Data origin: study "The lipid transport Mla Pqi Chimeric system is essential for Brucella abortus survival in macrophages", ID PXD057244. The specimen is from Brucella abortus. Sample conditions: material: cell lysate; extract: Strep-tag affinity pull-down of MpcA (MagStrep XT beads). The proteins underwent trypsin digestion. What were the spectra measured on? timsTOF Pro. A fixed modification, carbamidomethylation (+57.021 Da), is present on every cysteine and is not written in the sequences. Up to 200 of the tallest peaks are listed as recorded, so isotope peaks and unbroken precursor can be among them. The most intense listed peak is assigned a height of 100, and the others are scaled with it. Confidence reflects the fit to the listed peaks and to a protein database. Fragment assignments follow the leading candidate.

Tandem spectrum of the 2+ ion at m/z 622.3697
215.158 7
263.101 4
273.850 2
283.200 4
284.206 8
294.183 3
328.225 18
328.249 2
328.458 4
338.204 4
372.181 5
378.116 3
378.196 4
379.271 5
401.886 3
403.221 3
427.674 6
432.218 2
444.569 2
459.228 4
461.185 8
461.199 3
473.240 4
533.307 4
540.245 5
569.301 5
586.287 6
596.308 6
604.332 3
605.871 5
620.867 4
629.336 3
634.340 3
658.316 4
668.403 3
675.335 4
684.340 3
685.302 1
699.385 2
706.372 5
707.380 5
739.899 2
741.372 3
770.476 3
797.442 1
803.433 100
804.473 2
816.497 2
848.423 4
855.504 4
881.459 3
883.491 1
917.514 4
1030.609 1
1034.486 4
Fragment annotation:
- y6, 706.37
- y7, 803.43
- b3, 328.23
- int(PPYEV), 586.29
Proposed sequence: TLLIPPYEVAK
Probability correct: 0.90
Mods: none | Chemical formula: C60H98N12O16 | Precursor error: +2.0 ppm | Backbone bonds with an ion: 3 of 10 | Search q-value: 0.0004 | Observed mass: 1242.725 Da | Stretches of unproven order: T1-L3, P6-K11